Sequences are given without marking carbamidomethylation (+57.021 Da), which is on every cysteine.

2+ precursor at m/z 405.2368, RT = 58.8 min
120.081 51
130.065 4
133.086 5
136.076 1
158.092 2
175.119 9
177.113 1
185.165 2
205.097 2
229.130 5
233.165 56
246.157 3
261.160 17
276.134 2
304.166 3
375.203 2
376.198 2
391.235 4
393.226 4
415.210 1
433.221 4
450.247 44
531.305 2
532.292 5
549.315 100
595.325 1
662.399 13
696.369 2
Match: FLVGFAR (99%)
PTMs: none | Molecular formula: C40H60N10O8 | Theoretical neutral mass: 808.4596 Da | Mass error: -0.6 ppm | Intensity explained: 93% | Bond coverage: 6 of 6 | Residues whose order the peaks leave open: none
What each peak is:
175.119,y1
246.157,y2
393.226,y3
450.247,y4
549.315,y5
662.399,y6
261.160,b2
158.092,y1-NH3
229.130,y2-NH3
376.198,y3-NH3
433.221,y4-NH3
532.292,y5-NH3
233.165,a2
205.097,int(GF)
276.134,int(GFA)
304.166,int(VGF)
375.203,int(VGFA)
120.081,imm. F

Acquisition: Digest: trypsin. Data were collected with HCD fragmentation on Q Exactive.